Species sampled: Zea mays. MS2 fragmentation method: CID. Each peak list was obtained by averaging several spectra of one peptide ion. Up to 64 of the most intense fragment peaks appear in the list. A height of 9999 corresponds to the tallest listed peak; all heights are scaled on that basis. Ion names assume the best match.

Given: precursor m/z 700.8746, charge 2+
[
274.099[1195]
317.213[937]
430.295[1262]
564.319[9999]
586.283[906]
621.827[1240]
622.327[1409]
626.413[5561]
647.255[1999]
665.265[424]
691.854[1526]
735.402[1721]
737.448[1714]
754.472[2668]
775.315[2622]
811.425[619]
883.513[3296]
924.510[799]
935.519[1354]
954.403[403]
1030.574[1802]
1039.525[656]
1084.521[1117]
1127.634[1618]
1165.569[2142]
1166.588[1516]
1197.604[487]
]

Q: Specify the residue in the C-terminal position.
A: The residue is lysine (K).

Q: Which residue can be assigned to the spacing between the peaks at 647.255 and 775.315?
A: Here the gap is 128.060, a match for glutamine (Q) with its residue mass of 128.059.

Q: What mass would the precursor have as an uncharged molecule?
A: From (m/z − 1.00728) × 2 we get 1399.735 Da.

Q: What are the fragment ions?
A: b3 = 274.099 | y3 = 317.213 | y4 = 430.295 | y10++ = 564.319 | y11++ = 621.827 | y11++ M+1 = 622.327 | y6 = 626.413 | b6 = 647.255 | prec-H2O++ = 691.854 | y7-NH3 = 737.448 | y7 = 754.472 | b7 = 775.315 | y8 = 883.513 | b9-NH3 = 954.403 | y9 = 1030.574 | b10 = 1084.521 | y10 = 1127.634 | b11 = 1197.604

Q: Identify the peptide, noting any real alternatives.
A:
1) TGDPFEQPVLIGK (0.99)

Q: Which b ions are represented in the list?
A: b3, b6, b7, b10 and b11.

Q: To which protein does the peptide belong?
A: DNA-directed RNA polymerase subunit beta (rpoB, P16023), residues 937 to 949.

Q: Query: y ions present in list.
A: y3, y4, y6, y7, y8, y9, y10 and y11.

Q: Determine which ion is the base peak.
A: Peak at m/z 564.319, assigned y10++: the last 10 residues (PFEQPVLIGK), charge 2+.